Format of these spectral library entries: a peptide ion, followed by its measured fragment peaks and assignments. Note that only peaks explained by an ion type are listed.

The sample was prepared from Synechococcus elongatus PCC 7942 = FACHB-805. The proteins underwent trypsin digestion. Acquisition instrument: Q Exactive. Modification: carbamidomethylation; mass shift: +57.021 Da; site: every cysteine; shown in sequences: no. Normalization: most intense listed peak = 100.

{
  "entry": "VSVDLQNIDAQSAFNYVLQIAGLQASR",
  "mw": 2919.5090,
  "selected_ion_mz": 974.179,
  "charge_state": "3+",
  "peak_list": [[101.071, 20, "immonium Q"], [120.081, 49, "immonium F"], [136.076, 32, "immonium Y"], [159.113, 14, "a2"], [175.119, 22, "y1"], [187.107, 15, "b2"], [242.150, 38, "int(LQ)"], [262.118, 18, "int(FN)"], [262.151, 14, "y2"], [302.134, 20, "int(SVD)"], [333.187, 16, "y3"], [357.175, 12, "int(DLQ)"], [415.218, 15, "int(SVDL)"], [461.245, 21, "y4"], [574.330, 16, "y5"], [631.352, 95, "y6"], [702.388, 100, "y7"], [815.472, 52, "y8"], [943.532, 50, "y9"], [1056.615, 77, "y10"], [1155.681, 27, "y11"], [1432.780, 14, "y13"]]
}
Probability correct: 0.99

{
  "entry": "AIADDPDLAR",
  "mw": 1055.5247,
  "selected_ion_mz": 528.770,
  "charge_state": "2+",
  "peak_list": [[112.087, 4, "immonium R-NH3"], [157.133, 100, "a2"], [158.092, 8, "y1-NH3"], [159.077, 5, "int(AD-CO)"], [175.119, 29, "y1"], [185.128, 43, "b2"], [187.071, 7, "int(AD)"], [213.087, 8, "int(DP)"], [246.155, 4, "y2"], [256.165, 3, "b3"], [286.164, 2, "y5++"], [300.155, 3, "int(IAD)"], [302.098, 5, "int(ADD)"], [359.240, 28, "y3"], [397.207, 3, "int(PDLA)"], [474.265, 4, "y4"], [554.293, 3, "y5-NH3"], [571.319, 73, "y5"], [686.345, 10, "y6"], [801.372, 9, "y7"], [872.410, 28, "y8"]]
}
Probability correct: 0.99

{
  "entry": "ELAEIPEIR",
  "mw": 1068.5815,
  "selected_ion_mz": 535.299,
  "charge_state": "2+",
  "peak_list": [[102.055, 31, "a1"], [112.087, 4, "immonium R-NH3"], [157.133, 5, "int(LA-CO)"], [158.092, 7, "y1-NH3"], [173.092, 9, "int(AE-CO)"], [175.119, 32, "y1"], [185.129, 8, "int(LA)"], [199.108, 6, "int(PE-CO)"], [201.087, 50, "int(AE)"], [215.139, 98, "a2"], [225.123, 12, "b2-H2O"], [227.102, 15, "int(PE)"], [243.134, 22, "b2"], [257.652, 8, "y4++"], [271.176, 9, "y2-NH3"], [288.203, 56, "y2"], [296.160, 19, "b3-H2O"], [314.171, 11, "b3"], [340.186, 7, "int(EIP)"], [417.244, 4, "y3"], [425.202, 4, "b4-H2O"], [443.213, 3, "b4"], [497.271, 18, "y4-NH3"], [514.298, 100, "y4"], [627.382, 34, "y5"], [738.412, 4, "y6-H2O"], [756.425, 22, "y6"], [827.461, 49, "y7"]]
}
Probability correct: 0.99

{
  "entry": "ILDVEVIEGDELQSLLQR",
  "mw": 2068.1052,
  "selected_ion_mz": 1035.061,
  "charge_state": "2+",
  "peak_list": [[175.119, 40, "y1"], [187.108, 37, "int(DV-CO)"], [199.180, 33, "a2"], [201.123, 13, "int(SL)"], [213.160, 10, "int(VI)"], [215.103, 24, "int(DV)"], [227.175, 31, "b2"], [229.118, 55, "int(LD)"], [242.150, 5, "int(LQ)"], [243.134, 15, "int(IE)"], [303.177, 12, "y2"], [328.186, 41, "int(LDV)"], [342.202, 100, "b3"], [344.145, 45, "int(DVE)"], [413.275, 16, "a4"], [416.261, 17, "y3"], [441.271, 21, "b4"], [443.214, 31, "int(DVEV)"], [457.228, 47, "int(LDVE)"], [471.244, 11, "int(EVIE)"], [529.345, 9, "y4"], [542.315, 10, "a5"], [570.313, 30, "b5"], [616.378, 28, "y5"], [669.380, 19, "b6"], [744.434, 19, "y6"], [857.518, 24, "y7"], [986.561, 38, "y8"], [1101.589, 17, "y9"], [1158.610, 90, "y10"], [1269.637, 7, "y11-H2O"], [1270.635, 12, "y11-NH3"], [1287.652, 80, "y11"], [1400.737, 76, "y12"], [1499.803, 39, "y13"], [1628.844, 28, "y14"]]
}
Probability correct: 0.99

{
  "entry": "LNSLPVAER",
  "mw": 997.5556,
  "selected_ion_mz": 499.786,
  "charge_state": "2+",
  "peak_list": [[112.087, 5, "immonium R-NH3"], [158.092, 6, "y1-NH3"], [169.134, 13, "int(PV-CO)"], [175.119, 38, "y1"], [183.149, 16, "int(LP-CO)"], [184.072, 4, "int(NS-H2O)"], [197.128, 11, "int(PV)"], [200.139, 6, "a2"], [201.087, 3, "int(AE)"], [202.082, 5, "int(NS)"], [211.108, 16, "b2-NH3"], [211.144, 11, "int(LP)"], [228.134, 30, "b2"], [268.165, 7, "int(PVA)"], [286.163, 12, "y5++"], [297.156, 31, "b3-H2O"], [298.139, 5, "b3-NH3"], [315.166, 27, "b3"], [358.171, 5, "y3-NH3"], [375.199, 6, "y3"], [397.208, 5, "int(PVAE)"], [474.267, 6, "y4"], [554.294, 10, "y5-NH3"], [571.320, 100, "y5"], [684.403, 9, "y6"], [771.435, 32, "y7"], [885.477, 11, "y8"]]
}
Probability correct: 0.99